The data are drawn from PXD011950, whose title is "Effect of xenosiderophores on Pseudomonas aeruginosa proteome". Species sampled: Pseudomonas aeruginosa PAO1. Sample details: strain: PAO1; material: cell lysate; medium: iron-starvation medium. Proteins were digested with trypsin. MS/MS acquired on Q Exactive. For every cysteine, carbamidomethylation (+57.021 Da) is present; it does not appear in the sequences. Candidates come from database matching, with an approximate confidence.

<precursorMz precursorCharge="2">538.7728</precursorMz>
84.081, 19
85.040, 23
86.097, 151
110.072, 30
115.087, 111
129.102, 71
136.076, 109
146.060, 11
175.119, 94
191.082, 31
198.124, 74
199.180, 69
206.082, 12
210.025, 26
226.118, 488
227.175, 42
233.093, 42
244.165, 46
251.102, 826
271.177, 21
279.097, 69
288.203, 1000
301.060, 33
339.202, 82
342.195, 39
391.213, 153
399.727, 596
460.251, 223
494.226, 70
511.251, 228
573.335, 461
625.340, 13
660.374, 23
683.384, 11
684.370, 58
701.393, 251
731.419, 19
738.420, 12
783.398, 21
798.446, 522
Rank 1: DYPQLGDIR
Estimated confidence: secure
Elemental formula: C47H73N13O16
Monoisotopic mass: 1075.5298 Da
Error: +1.1 ppm
Share of listed intensity explained: 88%
Source protein: L-2,4-diaminobutyrate:2-ketoglutarate 4-aminotransferase, PvdH (pvdH, Q9I168)
Location: 377-385
Species: Pseudomonas aeruginosa
Fragment annotation:
86.097,Imm-L/I
136.076,Imm-Y
175.119,y1
198.124,internal-PQ-CO
226.118,internal-PQ
251.102,a2
271.177,y2-NH3
279.097,b2
288.203,y2
339.202,internal-PQL
342.195,y6-H2O++
391.213,y7-NH3++
399.727,y7++
460.251,y4
511.251,internal-PQLGD
573.335,y5
683.384,y6-H2O
684.370,y6-NH3
701.393,y6
798.446,y7